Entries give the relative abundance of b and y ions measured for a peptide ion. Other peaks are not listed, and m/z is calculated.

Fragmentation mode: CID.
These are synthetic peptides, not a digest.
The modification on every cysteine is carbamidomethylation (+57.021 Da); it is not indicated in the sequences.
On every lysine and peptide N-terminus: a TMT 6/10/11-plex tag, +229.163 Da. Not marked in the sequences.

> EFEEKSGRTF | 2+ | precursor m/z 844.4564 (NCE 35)
359.2128 31 b1
423.2350 3 y3
462.7769 8 y6++
480.2565 8 y4
506.2812 18 b2
527.2982 19 y7++
561.3158 5 b5++
567.2885 16 y5
591.8195 12 y8++
604.8318 7 b6++
633.3425 9 b7++
635.3238 59 b3
665.3536 100 y9++
711.3931 69 b8++
761.9169 20 b9++
764.3664 55 b4
924.5464 61 y6
1053.5890 56 y7
1121.6243 15 b5
1182.6316 19 y8
1208.6564 7 b6
1265.6777 6 b7
1329.7001 36 y9

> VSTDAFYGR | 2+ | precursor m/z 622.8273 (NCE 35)
232.1404 1 y2
329.2386 13 b1
395.2037 2 y3
416.2707 5 b2
517.3184 3 b3
542.2722 2 y4
613.3093 100 y5
632.3453 84 b4
703.3824 13 b5
728.3362 3 y6
829.3839 5 y7
850.4508 26 b6
916.4159 28 y8
1013.5141 9 b7
1070.5356 8 b8

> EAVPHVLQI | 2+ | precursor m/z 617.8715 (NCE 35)
260.1605 3 y2
373.2445 4 y3
382.2186 31 b5++
430.2499 1 b2
431.7528 30 b6++
472.3130 2 y4
488.2949 44 b7++
529.3184 23 b3
552.3242 100 b8++
626.3711 1 b4
706.4246 12 y6
763.4300 11 b5
862.4984 17 b6
975.5825 12 b7

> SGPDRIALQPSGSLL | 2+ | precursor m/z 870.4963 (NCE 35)
317.2022 2 b1
374.2237 2 b2
463.7665 2 b7++
520.3085 5 b8++
573.3243 49 y6
584.3378 33 b9++
586.3034 44 b4
632.8642 9 b10++
676.3802 12 b11++
701.3828 7 y7
704.8909 23 b12++
712.3988 2 y14++
742.4045 7 b5
748.4069 81 b13++
804.9490 72 b14++
814.4669 40 y8
855.4886 14 b6
926.5257 9 b7
998.5881 2 y10
1039.6097 26 b8
1154.6892 56 y11
1167.6683 100 b9
1351.7532 5 b11
1366.7689 5 y13
1408.7745 2 b12
1423.7904 7 y14
1495.8066 5 b13

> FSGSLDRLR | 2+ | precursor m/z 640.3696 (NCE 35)
288.2030 20 y2
377.2386 9 b1
380.2272 2 y6++
444.3041 81 y3
452.2540 2 y8++
464.2707 5 b2
496.7718 9 b7++
521.2921 3 b3
553.3138 75 b8++
559.3311 3 y4
608.3242 99 b4
672.4152 1 y5
721.4082 3 b5
759.4471 2 y6
816.4686 3 y7
836.4351 100 b6
903.5007 4 y8
992.5363 3 b7
1105.6204 13 b8

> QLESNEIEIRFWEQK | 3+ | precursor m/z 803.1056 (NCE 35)
358.2288 10 b1
376.2757 13 y1
471.3128 8 b2
504.3343 19 y2
561.8165 5 y6++
600.3555 15 b3
618.3585 100 y7++
633.3769 9 y3
682.8798 4 y8++
687.3875 5 b4
721.3961 14 b10++
739.4219 39 y9++
794.9302 4 b11++
819.4562 8 y4
860.9647 3 y11++
887.9699 3 b12++
904.4807 30 y12++
930.4730 24 b6
952.4912 33 b13++
966.5247 16 y5
969.0020 18 y13++
1016.5205 13 b14++
1025.5439 45 y14++
1043.5570 9 b7
1122.6257 4 y6
1172.5996 29 b8
1235.7098 1 y7
1285.6837 4 b9

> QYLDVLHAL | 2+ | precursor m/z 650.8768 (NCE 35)
340.1979 10 y3
358.2288 1 b1
453.2820 2 y4
549.8109 100 b7++
552.3504 10 y5
585.3295 91 b8++
634.3762 4 b3
749.4031 22 b4
848.4716 16 b5
943.5247 1 y8
961.5556 60 b6

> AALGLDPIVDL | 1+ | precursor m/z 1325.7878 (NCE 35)
372.2444 1 b2
485.3285 5 b3
542.3500 8 b4
556.3341 1 y5
655.4340 9 b5
770.4610 100 b6
867.5137 4 b7
980.5978 13 b8
1079.6663 13 b9
1194.6931 35 b10

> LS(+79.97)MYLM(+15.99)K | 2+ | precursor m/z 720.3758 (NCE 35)
343.2543 37 b1
376.2757 100 y1
400.2329 2 y4++
510.2526 29 b2
523.3112 33 y2
549.2523 2 y6++
636.3952 42 y3
641.2931 29 b3
799.4586 44 y4
804.3564 30 b4
917.4405 20 b5
930.4990 82 y5
1064.4760 25 b6
1097.4973 13 y6

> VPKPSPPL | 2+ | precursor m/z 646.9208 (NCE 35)
229.1547 9 y2
326.2074 30 y3
329.2386 41 b1
482.8051 9 y7++
484.3207 34 b5++
510.2922 9 y5
532.8470 3 b6++
581.3734 8 b7++
783.5493 12 b3
867.5501 2 y6
964.6029 100 y7
967.6341 21 b5
1064.6869 3 b6

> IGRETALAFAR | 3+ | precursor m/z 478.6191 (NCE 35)
175.1190 21 y1
278.6920 15 b3++
343.2543 15 b1
393.2245 18 y3
393.7372 6 b5++
400.2757 6 b2
429.2558 6 b6++
464.2616 100 y4
485.7978 70 b7++
521.3163 64 b8++
546.3015 9 y10++
556.3768 3 b3
577.3456 45 y5
594.8505 39 b9++
630.3691 58 b10++
648.3828 15 y6
749.4304 12 y7
878.4730 6 y8
1041.6254 3 b8

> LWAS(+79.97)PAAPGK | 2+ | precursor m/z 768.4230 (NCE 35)
343.2543 12 b1
376.2757 26 y1
433.2972 3 y2
529.3336 15 b2
530.3500 100 y3
600.3707 13 b3
601.3871 30 y4
672.4242 7 y5
864.4218 3 b5
935.4589 10 b6
936.4753 4 y7
1006.4960 38 b7
1007.5125 14 y8
1160.5703 4 b9
1193.5918 4 y9